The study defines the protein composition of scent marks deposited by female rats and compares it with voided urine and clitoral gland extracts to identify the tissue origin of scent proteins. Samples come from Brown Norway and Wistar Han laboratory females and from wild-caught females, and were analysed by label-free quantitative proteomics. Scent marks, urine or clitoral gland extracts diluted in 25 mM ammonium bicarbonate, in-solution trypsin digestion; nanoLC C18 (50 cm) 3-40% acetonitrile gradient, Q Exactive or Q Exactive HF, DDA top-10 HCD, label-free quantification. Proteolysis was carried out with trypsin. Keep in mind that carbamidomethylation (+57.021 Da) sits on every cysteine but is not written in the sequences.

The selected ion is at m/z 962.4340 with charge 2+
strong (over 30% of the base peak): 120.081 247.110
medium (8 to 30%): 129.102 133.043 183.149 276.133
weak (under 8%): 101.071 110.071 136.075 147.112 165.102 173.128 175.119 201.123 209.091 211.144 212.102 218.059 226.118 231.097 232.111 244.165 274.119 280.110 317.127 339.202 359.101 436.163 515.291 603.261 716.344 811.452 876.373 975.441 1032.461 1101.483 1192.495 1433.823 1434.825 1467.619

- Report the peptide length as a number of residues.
  The peptide has 16 residues.

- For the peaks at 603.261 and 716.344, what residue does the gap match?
  A difference of 113.083 is observed; it matches leucine or isoleucine (L/I), residue mass 113.084.

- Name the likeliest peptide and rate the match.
  KTEEDLCVGCFQPIPM (confidence 99%)

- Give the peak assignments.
  101.071 imm. Q, 120.081 imm. F, 133.043 imm. C(cam), 183.149 internal PI-CO, 211.144 internal PI, 218.059 internal GC, 226.118 internal QP, 231.097 internal TE, 247.110 y2+, 274.119 internal LC, 276.133 internal FQ, 317.127 internal CVG, 339.202 internal QPI, 436.163 internal CFQ, 603.261 b5+, 716.344 b6+, 876.373 b7+, 975.441 b8+, 1032.461 b9+, 1192.495 b10+, 1467.619 b12+

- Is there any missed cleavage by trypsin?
  1, namely after K1.

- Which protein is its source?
  T-kininogen 1 (Map1, P01048), residues 135 to 150 (not unique: other genes encoding it, 4).

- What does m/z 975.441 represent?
  m/z 975.441 is b8+: the first 8 residues (KTEEDLCV), charge 1+.

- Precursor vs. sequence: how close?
  By calculation the m/z is 962.4361, which means an error of -2.2 ppm.